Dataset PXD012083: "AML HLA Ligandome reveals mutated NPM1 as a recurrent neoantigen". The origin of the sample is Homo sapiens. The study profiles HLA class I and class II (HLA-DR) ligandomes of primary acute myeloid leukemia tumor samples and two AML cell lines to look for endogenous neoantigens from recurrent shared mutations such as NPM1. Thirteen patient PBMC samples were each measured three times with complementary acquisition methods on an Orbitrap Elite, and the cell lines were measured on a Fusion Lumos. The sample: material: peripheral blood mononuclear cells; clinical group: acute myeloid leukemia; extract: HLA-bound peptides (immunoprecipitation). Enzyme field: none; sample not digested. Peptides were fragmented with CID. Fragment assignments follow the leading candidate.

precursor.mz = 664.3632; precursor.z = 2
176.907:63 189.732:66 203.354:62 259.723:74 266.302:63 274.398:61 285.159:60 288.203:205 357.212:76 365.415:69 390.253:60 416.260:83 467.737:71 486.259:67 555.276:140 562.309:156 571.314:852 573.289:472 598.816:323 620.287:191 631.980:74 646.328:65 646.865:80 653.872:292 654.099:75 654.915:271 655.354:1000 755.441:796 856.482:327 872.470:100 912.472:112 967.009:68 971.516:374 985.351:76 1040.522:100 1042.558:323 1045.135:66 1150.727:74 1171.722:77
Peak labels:
y2: 288.20
b4: 357.21
y3: 416.26
y8^2: 486.26
b6-18: 555.28
y10-18^2: 562.31
y10^2: 571.31
b6: 573.29
b11^2: 598.82
precursor-18^2: 655.35
y6: 755.44
y7: 856.48
b9: 912.47
y8: 971.52
b10: 1040.52
y9: 1042.56
Interpretation: SVVADTPELQRI (prob. 99%)
Chemical formula: C57H98N16O20
Error: -1.9 ppm
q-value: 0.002
From protein: LIM and SH3 domain protein 1 (LASP1, Q14847)
Protein positions: 99-110
Taxon: Homo sapiens
Precursor neutral mass: 1326.712 Da